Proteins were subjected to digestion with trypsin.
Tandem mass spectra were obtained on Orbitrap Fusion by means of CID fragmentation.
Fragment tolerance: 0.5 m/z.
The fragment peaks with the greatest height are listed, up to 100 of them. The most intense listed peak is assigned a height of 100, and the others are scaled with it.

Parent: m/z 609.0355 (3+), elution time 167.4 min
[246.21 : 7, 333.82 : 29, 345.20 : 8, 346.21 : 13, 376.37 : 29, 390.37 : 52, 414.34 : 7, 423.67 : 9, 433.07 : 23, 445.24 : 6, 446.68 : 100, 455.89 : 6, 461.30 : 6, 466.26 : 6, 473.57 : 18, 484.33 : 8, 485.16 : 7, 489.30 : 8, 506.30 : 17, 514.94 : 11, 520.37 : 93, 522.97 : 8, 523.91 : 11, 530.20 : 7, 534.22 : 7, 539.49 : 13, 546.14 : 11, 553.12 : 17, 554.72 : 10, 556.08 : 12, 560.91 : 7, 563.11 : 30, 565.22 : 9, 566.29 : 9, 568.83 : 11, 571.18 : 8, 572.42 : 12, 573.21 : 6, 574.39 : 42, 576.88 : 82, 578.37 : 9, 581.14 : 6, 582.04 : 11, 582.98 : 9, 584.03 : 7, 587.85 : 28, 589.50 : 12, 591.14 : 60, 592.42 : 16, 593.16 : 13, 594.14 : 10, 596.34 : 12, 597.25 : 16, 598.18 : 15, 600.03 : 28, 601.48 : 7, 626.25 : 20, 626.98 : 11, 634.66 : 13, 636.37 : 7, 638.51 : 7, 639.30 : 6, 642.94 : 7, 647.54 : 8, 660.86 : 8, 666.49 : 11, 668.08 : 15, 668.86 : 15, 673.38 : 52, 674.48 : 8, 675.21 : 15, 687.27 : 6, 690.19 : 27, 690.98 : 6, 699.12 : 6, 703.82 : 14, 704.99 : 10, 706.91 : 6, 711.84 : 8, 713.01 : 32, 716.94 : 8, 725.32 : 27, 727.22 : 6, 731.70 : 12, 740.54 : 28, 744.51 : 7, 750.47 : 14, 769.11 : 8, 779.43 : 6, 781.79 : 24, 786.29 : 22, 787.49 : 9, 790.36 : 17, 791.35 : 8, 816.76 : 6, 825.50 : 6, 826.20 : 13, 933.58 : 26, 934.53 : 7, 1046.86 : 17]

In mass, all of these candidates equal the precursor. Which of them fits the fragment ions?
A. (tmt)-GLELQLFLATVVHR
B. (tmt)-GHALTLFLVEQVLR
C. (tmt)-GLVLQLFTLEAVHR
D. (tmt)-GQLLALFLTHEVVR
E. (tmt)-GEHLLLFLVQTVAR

Option E, (tmt)-GEHLLLFLVQTVAR. b and y ions with a match: 3 for A, 5 for B, 4 for C, 6 for D and 22 for E.

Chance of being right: 0.99
Peaks accounted for:
| m/z | ion |
|---|---|
| 246.21 | y(2) |
| 333.82 | b(4)++ |
| 345.20 | y(3) |
| 390.37 | b(5)++ |
| 520.37 | b(7)++ |
| 523.91 | y(9)++ |
| 574.39 | y(5) |
| 576.88 | b(8)++ |
| 666.49 | b(4) |
| 673.38 | y(6) |
| 674.48 | y(6) 13C |
| 779.43 | b(5) |
| 826.20 | b(13)++ |
| 933.58 | y(8) |
| 934.53 | y(8) 13C |